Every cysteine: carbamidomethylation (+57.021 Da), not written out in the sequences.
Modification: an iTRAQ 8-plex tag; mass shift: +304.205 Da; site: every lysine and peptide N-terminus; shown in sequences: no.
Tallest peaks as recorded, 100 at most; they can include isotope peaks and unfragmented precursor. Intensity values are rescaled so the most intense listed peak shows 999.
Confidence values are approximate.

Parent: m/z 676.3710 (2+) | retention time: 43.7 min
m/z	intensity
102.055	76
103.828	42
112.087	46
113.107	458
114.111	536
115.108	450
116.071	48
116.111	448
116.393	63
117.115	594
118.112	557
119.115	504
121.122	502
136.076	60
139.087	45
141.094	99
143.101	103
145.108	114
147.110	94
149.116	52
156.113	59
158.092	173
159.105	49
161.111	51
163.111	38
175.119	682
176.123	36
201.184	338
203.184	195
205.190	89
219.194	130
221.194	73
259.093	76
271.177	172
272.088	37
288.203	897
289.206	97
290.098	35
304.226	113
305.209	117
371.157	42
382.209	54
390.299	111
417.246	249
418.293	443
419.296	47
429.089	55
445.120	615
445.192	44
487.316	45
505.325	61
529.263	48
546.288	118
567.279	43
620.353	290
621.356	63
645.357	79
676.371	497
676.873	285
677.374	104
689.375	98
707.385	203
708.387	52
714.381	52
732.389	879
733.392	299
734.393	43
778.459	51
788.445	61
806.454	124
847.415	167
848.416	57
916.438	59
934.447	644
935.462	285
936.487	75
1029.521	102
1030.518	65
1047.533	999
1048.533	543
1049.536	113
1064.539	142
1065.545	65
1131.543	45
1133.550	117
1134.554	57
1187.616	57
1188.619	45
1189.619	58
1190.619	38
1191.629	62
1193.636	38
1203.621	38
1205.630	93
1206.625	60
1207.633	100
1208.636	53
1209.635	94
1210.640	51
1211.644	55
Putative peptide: LSDSVEELR - firm, 99%
PTMs: only the fixed ones
Elemental formula: C50[13C]7H98N15[15N]O21
Calculated monoisotopic mass: 1350.7298 Da
Error: -1.7 ppm
Fragment annotation:
| m/z | ion |
|---|---|
| 102.055 | E immonium |
| 112.087 | R-NH3 immonium |
| 113.107 | reporter ion |
| 114.111 | reporter ion |
| 115.108 | reporter ion |
| 116.111 | reporter ion |
| 117.115 | reporter ion |
| 118.112 | reporter ion |
| 119.115 | reporter ion |
| 121.122 | reporter ion |
| 158.092 | y1-NH3+ |
| 175.119 | y1+ |
| 176.123 | y1+ M+1 |
| 259.093 | int EE |
| 271.177 | y2-NH3+ |
| 272.088 | int SDS-H2O |
| 288.203 | y2+ |
| 289.206 | y2+ M+1 |
| 290.098 | int SDS |
| 305.209 | whole tag |
| 390.299 | a1+ |
| 417.246 | y3+ |
| 418.293 | b1+ |
| 419.296 | b1+ M+1 |
| 445.192 | int SVEE |
| 487.316 | b2-H2O+ |
| 505.325 | b2+ |
| 529.263 | y4-NH3+ |
| 546.288 | y4+ |
| 620.353 | b3+ |
| 621.356 | b3+ M+1 |
| 645.357 | y5+ |
| 676.371 | precursor++ |
| 676.873 | precursor++ M+1 |
| 677.374 | precursor++ M+2 |
| 689.375 | b4-H2O+ |
| 707.385 | b4+ |
| 708.387 | b4+ M+1 |
| 714.381 | y6-H2O+ |
| 732.389 | y6+ |
| 733.392 | y6+ M+1 |
| 734.393 | y6+ M+2 |
| 778.459 | a5+ |
| 788.445 | b5-H2O+ |
| 806.454 | b5+ |
| 847.415 | y7+ |
| 848.416 | y7+ M+1 |
| 916.438 | y8-H2O+ |
| 934.447 | y8+ |
| 935.462 | y8+ M+1 |
| 1064.539 | b7+ |
| 1065.545 | b7+ M+1 |

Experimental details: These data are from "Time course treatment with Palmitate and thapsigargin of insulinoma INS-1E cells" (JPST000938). Organism(s): Rattus rattus. Recorded for this sample: material: INS-1E insulinoma cells; strain: INS-1E. For digestion, trypsin was used. Measured on LTQ Orbitrap Velos (HCD).